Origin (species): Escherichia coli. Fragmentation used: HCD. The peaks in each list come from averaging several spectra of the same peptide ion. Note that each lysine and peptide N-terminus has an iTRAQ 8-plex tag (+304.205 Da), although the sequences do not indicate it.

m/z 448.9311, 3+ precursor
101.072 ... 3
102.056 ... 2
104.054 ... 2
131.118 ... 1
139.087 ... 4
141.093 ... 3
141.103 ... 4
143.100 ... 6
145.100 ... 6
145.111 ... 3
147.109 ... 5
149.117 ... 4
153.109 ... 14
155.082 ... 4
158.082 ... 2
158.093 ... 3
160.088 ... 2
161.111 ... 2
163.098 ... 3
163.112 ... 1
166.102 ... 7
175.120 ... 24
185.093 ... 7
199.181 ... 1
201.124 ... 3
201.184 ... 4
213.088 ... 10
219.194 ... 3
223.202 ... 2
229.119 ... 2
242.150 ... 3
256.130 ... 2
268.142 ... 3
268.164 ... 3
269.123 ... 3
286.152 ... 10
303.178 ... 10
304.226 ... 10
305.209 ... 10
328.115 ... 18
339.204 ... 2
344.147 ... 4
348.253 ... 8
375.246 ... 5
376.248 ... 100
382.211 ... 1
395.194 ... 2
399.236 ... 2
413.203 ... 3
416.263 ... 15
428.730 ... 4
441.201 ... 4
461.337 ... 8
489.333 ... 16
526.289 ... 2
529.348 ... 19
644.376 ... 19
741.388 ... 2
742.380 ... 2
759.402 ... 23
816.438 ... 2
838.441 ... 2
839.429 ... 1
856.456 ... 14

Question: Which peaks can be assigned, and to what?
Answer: 175.12 = y1, 303.18 = y2, 416.26 = y3, 529.35 = y4, 644.38 = y5, 759.40 = y6, 856.46 = y7, 428.73 = y7++, 376.25 = b1, 489.33 = b2, 816.44 = b5, 158.09 = y1-NH3, 286.15 = y2-NH3, 399.24 = y3-NH3, 741.39 = y6-H2O, 742.38 = y6-NH3, 838.44 = y7-H2O, 839.43 = y7-NH3, 348.25 = a1, 461.34 = a2, 185.09 = internal PD-CO, 201.12 = internal DL-CO, 213.09 = internal PD, 229.12 = internal DL, 242.15 = internal LQ, 328.12 = internal PDD, 344.15 = internal DDL, 441.20 = internal LPDD, 101.07 = Imm-Q, 305.21 = whole tag

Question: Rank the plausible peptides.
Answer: ALPDDLLQR
Probability: 0.99